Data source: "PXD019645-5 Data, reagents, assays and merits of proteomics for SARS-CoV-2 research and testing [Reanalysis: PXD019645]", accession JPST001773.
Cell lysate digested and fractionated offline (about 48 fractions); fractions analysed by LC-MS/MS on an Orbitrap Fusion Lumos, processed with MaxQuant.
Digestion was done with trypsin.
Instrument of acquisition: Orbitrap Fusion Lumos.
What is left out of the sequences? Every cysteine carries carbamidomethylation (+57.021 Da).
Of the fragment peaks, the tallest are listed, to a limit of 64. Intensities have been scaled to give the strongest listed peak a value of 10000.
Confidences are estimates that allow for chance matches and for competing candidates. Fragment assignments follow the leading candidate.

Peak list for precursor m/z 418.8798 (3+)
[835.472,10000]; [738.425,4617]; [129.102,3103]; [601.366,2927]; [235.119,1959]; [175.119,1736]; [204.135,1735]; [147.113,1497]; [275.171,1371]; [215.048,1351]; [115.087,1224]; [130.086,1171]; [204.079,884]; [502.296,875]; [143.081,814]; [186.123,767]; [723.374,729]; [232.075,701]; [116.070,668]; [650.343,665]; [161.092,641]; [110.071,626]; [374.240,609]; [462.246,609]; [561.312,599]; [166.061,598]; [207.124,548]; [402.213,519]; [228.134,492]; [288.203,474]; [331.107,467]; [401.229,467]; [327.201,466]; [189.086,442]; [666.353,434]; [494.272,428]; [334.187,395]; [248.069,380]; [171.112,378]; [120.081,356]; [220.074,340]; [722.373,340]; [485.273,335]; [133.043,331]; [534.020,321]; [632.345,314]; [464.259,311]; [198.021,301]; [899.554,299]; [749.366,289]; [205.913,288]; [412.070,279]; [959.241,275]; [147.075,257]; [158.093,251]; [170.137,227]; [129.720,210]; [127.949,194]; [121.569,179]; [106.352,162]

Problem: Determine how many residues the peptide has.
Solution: The peptide is 12 residues long.

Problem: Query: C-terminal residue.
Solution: Lysine, i.e. K.

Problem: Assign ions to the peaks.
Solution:
* 147.11 = y1 +K
* 204.14 = y2 +G
* 275.17 = y3 +A
* 374.24 = y4 +V
* 502.30 = y5 +Q
* 601.37 = y6 +V
* 738.43 = y7 +H
* 835.47 = y8 +P
* 232.08 = b2 +AC
* 129.10 = y1-H2O
* 130.09 = y1-NH3
* 186.12 = y2-H2O
* 485.27 = y5-NH3
* 204.08 = a2
* 161.09 = int. ST-CO
* 171.11 = int. VA
* 189.09 = int. ST
* 207.12 = int. PH-CO
* 220.07 = int. CS-CO
* 228.13 = int. VQ
* 235.12 = int. PH
* 248.07 = int. CS
* 327.20 = int. VQV
* 334.19 = int. PHV
* 462.25 = int. PHVQ
* 464.26 = int. HVQV
* 561.31 = int. PHVQV
* 110.07 = H immonium
* 133.04 = C(cam) immonium

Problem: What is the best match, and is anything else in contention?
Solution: ACSTPHVQVAGK
Confidence: almost certain

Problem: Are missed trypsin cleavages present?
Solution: Count: 0.

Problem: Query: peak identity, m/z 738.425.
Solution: Peak at m/z 738.425, assigned y7: the last 7 residues (HVQVAGK), charge 1+.

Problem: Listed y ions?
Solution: y1, y2, y3, y4, y5, y6, y7 and y8.

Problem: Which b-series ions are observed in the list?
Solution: b2.